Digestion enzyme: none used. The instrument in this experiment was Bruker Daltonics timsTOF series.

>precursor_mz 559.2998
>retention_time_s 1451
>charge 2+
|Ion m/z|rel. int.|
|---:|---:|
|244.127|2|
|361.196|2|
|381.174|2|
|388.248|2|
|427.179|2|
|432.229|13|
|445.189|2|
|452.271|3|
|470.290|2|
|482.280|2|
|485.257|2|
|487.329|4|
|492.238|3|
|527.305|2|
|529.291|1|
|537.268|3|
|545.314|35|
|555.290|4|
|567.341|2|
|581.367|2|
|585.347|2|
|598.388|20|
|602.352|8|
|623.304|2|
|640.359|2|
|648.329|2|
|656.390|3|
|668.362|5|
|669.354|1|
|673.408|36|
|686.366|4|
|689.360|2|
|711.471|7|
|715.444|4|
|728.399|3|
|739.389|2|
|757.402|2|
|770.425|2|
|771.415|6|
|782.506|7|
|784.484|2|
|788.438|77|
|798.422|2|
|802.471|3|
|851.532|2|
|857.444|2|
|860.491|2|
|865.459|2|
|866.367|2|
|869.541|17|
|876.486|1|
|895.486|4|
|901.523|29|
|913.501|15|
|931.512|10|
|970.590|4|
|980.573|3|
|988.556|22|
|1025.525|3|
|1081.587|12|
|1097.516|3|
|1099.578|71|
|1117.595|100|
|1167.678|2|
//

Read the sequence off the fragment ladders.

Precursor m/z 559.2998 at 2+ works out to 1116.585 Da neutral mass.

y fragments, read from the C-terminus, starting with one water and one proton (19.018):
y2 361.196: +342.178 = a gap consistent with R + W
y3 432.229: +71.033 = A
y4 545.314: +113.085 = L/I
y5 673.408: +128.094 = K
y6 788.438: +115.030 = D
y7 901.523: +113.085 = L/I
y8 988.556: +87.033 = S
MH+ minus the last y ion: 129.04 = E

b series, N-terminal residue first, counted from a proton (1.007):
b(n) 445.189: +444.182 = a stretch that the mass alone does not identify
b(n) 686.366: +241.177 = a gap consistent with K + L/I
b(n) 757.402: +71.036 = A
b(n) 913.501: +156.099 = R
Remaining mass between the last b ion and MH+ - H2O: 186.08 = W

Peptide match ESIDKIARW; calc. mass 1116.593 Da. These steps cannot tell L from I.

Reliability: 99%
Assigned peaks:
y2	361.196
y3	432.229
y4	545.314
y5	673.408
y6	788.438
y7	901.523
y8	988.556
b4	445.189
b6	686.366
b7	757.402
b8	913.501
y4-H2O	527.305
y6-H2O	770.425
y6-NH3	771.415
b4-H2O	427.179
b6-H2O	668.362
b7-H2O	739.389
b8-H2O	895.486
precursor	1117.595
internal DK	244.127
internal IDKI	470.290
b6-H2O M+1	669.354